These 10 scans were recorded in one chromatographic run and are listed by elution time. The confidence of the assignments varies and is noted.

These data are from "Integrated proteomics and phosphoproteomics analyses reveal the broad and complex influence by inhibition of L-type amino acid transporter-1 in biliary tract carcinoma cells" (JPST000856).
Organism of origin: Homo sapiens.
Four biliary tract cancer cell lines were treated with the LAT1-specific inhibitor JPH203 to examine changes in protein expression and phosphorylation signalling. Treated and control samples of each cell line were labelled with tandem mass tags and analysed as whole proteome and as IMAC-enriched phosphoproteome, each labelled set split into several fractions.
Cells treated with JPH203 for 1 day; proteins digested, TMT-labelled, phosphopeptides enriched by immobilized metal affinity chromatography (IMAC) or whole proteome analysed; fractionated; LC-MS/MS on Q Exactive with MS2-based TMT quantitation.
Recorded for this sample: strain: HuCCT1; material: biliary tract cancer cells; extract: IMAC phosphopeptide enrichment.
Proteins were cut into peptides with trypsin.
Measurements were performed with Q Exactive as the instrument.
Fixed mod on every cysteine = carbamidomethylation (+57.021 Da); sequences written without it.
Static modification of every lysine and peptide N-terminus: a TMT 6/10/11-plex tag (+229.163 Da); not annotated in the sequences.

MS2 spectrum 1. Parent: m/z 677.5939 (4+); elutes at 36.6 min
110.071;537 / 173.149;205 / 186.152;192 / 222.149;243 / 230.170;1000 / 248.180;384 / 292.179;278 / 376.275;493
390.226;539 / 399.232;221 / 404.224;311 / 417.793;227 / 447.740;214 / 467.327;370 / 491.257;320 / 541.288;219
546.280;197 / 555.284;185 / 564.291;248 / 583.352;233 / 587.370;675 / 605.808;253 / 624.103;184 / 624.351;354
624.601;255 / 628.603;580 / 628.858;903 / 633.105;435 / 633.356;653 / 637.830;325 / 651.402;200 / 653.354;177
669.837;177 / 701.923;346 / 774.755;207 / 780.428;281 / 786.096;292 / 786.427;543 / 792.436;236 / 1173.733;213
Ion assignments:
110.071: immonium H
222.149: b2++
230.170: whole tag
292.179: b4-H3PO4++
376.275: y1+
404.224: b6-H3PO4++
417.793: y3++
447.740: b7-H3PO4++
467.327: y4++
491.257: b8-H3PO4++
555.284: b9-H3PO4++
583.352: b4-H3PO4+
587.370: y8-H3PO4++
605.808: b10-H3PO4++
651.402: y9-H3PO4++
669.837: b11-H3PO4++
701.923: y10-H3PO4++
1173.733: y8-H3PO4+
Peptide: GRAS(+79.97)SHSSQTQGGGS(+79.97)VTKK, probability 85% or GRASS(+79.97)HSSQTQGGGS(+79.97)VTKK, probability 5% or GRAS(+79.97)SHSSQTQGGGSVT(+79.97)KK, probability 5%
Positional isomers that this scan does not fully resolve.

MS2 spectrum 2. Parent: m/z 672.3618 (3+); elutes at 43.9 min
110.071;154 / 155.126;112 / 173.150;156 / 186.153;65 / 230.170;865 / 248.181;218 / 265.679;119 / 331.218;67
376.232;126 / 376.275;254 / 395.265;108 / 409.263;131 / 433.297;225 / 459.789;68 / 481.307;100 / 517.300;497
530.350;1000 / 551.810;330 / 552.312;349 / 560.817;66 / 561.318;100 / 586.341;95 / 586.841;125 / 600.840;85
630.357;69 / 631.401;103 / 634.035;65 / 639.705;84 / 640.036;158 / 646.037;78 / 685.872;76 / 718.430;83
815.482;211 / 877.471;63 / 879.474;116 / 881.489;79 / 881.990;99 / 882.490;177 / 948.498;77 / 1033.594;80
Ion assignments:
230.170: whole tag
265.679: y3++
331.218: b1+
376.275: y1+
409.263: b3++
433.297: y2+
459.789: b4++
517.300: b5++
530.350: y3+
551.810: b6-H3PO4++
552.312: b6-H3PO4++ isotope
631.401: y4+
639.705: parent-H3PO4+++
640.036: parent-H3PO4+++ isotope
718.430: y5+
815.482: y6+
1033.594: b5+
Peptide: TKETDS(+79.97)PSTPGK, probability 99%

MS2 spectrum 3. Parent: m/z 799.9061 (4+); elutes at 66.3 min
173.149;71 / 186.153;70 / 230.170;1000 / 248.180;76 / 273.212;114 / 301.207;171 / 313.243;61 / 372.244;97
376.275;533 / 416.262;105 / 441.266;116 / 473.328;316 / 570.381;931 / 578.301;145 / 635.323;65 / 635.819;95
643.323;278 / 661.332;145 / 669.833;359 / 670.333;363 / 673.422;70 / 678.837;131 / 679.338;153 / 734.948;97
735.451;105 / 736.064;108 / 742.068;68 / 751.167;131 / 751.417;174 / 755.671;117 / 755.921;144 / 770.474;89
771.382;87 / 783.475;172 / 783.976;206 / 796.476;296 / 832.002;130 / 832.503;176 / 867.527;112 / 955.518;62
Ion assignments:
230.170: whole tag
273.212: a1+
301.207: b1+
372.244: b2+
376.275: y1+
441.266: b3-H3PO4+
473.328: y2+
570.381: y3+
578.301: b9-H3PO4++
635.323: b10-H3PO4++
635.819: b10-H3PO4++ isotope
643.323: b5-H3PO4+
673.422: int(PAFK)
734.948: y9++
735.451: y9++ isotope
770.474: int(PPAFK)
771.382: b6-H3PO4+
783.475: y10++
783.976: y10++ isotope
796.476: y5+
832.002: y11++
832.503: y11++ isotope
867.527: int(PPPAFK)
Peptide: AAS(+79.97)SDQLRDNS(+79.97)PPPAFKPEPPK, probability 75% or AASS(+79.97)DQLRDNS(+79.97)PPPAFKPEPPK, probability 25%
Positional isomers that this scan does not fully resolve.

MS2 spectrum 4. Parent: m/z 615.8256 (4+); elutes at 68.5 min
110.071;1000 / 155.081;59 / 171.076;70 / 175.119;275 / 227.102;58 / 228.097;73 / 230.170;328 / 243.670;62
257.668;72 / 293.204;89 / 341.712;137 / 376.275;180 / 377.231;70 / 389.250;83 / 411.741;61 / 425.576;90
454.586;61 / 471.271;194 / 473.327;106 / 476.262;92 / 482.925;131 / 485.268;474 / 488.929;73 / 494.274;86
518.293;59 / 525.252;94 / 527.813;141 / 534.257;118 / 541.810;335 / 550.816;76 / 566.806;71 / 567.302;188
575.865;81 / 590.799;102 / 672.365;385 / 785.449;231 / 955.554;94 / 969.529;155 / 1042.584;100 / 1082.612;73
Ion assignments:
110.071: immonium H
155.081: int(GP)
175.119: y1+
227.102: int(PE)
230.170: whole tag
257.668: b2++
341.712: b4-H3PO4++
377.231: b5-H3PO4++
389.250: y3+
485.268: b7-H3PO4++
518.293: y4+
525.252: b7-H2O++
534.257: b7++
541.810: b8-H3PO4++
590.799: b8++
672.365: y6+
785.449: y7+
955.554: y9+
969.529: b7-H3PO4+
1042.584: y10+
1082.612: b8-H3PO4+
Peptide: RQVS(+79.97)ASELHTSGILGPETLR, probability 99%

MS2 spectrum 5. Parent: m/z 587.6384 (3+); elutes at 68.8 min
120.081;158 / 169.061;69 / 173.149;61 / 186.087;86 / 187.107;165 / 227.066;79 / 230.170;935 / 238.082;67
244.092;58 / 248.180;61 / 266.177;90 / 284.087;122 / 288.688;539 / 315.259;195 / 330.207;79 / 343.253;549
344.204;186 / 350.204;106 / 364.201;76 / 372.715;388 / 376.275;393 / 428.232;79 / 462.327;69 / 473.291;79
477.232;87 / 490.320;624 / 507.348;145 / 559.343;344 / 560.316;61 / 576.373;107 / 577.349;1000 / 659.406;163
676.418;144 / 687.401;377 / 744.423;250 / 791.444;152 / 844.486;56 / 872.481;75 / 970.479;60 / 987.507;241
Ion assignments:
120.081: immonium F
186.087: int(QG)
187.107: int(VS)
230.170: whole tag
244.092: int(QD)
315.259: a1+
343.253: b1+
376.275: y1+
462.327: a2+
473.291: y2-NH3+
490.320: b2+
559.343: b3-H3PO4+
577.349: y3+
676.418: y4+
687.401: b4-H3PO4+
744.423: b5-H3PO4+
791.444: y5+
872.481: b6-H3PO4+
987.507: b7-H3PO4+
Peptide: LFS(+79.97)QGQDVSNK, probability 99%

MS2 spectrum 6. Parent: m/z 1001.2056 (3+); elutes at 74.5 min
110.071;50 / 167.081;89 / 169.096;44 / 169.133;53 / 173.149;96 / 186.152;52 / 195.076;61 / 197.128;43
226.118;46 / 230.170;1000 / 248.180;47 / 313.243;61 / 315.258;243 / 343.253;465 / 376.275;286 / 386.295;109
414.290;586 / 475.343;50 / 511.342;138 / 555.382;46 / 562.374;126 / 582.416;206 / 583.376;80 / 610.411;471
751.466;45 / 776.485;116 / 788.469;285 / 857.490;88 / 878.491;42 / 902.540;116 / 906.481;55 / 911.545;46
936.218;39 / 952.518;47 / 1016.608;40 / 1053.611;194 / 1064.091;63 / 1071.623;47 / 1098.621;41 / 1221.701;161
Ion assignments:
169.096: int(AP)
169.133: int(PV-CO)
197.128: int(PV)
226.118: int(PQ)
230.170: whole tag
315.258: a1+
343.253: b1+
376.275: y1+
386.295: a2+
414.290: b2+
475.343: y2+
511.342: b3+
562.374: y3+
582.416: a4+
583.376: int(PQK)
610.411: b4+
751.466: int(PQKPA)
776.485: b6-H3PO4+
788.469: y5+
857.490: y6-H3PO4+
902.540: y13-H3PO4++
1053.611: y8-H3PO4+
1221.701: y10-H3PO4+
Peptide: LAPVPS(+79.97)PEPQKPAPVS(+79.97)PESVK, probability 99%

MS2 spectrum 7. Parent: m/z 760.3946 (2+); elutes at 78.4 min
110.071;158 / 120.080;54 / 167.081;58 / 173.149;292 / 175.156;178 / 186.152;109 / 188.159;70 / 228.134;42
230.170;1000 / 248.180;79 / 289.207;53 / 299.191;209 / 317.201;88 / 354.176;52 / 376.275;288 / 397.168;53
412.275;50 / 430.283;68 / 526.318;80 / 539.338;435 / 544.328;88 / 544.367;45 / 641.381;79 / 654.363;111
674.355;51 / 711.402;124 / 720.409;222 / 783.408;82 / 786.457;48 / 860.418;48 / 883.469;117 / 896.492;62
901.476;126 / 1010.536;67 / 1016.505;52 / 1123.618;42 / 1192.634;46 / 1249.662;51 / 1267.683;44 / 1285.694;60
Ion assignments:
230.170: whole tag
376.275: y1+
397.168: b1+
412.275: b2-H3PO4+
526.318: b3-H3PO4+
539.338: y2+
654.363: y3+
711.402: parent-H3PO4++
783.408: y4+
883.469: b6-H3PO4+
896.492: y5+
1010.536: y6+
1123.618: y7+
Peptide: S(+79.97)LNLEDYK, probability 99%

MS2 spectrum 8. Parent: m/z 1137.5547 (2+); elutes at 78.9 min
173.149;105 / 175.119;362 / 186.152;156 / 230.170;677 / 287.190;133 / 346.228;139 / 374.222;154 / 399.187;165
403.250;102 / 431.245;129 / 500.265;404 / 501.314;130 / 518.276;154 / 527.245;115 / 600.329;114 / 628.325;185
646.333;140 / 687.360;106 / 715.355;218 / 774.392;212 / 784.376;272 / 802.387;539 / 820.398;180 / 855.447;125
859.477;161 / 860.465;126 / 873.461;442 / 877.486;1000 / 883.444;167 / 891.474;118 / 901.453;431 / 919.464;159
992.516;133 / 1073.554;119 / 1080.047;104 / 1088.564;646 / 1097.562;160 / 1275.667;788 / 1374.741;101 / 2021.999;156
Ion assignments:
175.119: y1+
230.170: whole tag
287.190: b1+
346.228: a2+
374.222: b2+
399.187: int(PSVD)
403.250: a3+
431.245: b3+
500.265: b4-H2O+
501.314: y5+
518.276: b4+
527.245: int(PSVDQ)
628.325: b5-H2O+
646.333: b5+
715.355: b6-H2O+
802.387: b7-H3PO4+
859.477: y8-H2O+
860.465: y8-NH3+
877.486: y8+
901.453: b8-H3PO4+
992.516: y9+
1088.564: parent-H3PO4++
1275.667: y12+
1374.741: y13+
Peptide: GSGSQSS(+79.97)VPSVDQFTGVGIR, probability 50% or GSGSQSSVPS(+79.97)VDQFTGVGIR, probability 25% or GSGSQS(+79.97)SVPSVDQFTGVGIR, probability 25%
Positional isomers that this scan does not fully resolve.

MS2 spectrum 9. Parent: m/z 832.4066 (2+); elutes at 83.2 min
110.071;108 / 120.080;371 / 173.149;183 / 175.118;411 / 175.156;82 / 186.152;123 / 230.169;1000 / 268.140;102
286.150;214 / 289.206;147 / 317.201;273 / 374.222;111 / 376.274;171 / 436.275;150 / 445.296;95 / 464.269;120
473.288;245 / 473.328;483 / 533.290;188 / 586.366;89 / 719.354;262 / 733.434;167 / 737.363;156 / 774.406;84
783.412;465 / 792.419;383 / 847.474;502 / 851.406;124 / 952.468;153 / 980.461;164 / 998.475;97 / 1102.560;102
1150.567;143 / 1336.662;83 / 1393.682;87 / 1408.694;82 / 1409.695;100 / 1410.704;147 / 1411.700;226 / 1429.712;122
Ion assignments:
120.080: immonium F
175.118: y1+
230.169: whole tag
286.150: y2-NH3+
289.206: a1+
317.201: b1+
436.275: a2+
464.269: b2+
533.290: b3-H3PO4+
586.366: y5+
719.354: b5-H3PO4+
733.434: y6+
783.412: parent-H3PO4++
847.474: y7+
980.461: b7-H3PO4+
1102.560: y10-H3PO4+
1150.567: b9-H3PO4+
Peptide: SFS(+79.97)ADNFIGIQR, probability 99%

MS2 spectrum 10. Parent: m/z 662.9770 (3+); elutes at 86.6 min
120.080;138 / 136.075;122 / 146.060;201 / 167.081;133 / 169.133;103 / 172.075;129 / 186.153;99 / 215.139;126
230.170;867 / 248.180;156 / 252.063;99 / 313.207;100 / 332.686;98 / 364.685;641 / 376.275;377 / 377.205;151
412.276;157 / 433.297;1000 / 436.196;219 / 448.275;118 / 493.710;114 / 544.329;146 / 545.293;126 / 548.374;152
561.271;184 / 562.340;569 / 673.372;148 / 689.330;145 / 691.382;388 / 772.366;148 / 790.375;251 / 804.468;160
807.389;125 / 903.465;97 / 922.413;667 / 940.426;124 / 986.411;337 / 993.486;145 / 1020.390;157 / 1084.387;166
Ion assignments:
120.080: immonium F
136.075: immonium Y
230.170: whole tag
376.275: y1+
377.205: b1+
433.297: y2+
544.329: y3-H2O+
562.340: y3+
673.372: y4-H2O+
691.382: y4+
804.468: y5+
986.411: b6-H3PO4+
1020.390: b6-CH4SO+
1084.387: b6+
Peptide: M(+15.99)YS(+79.97)FDDVLEEGK, probability 99%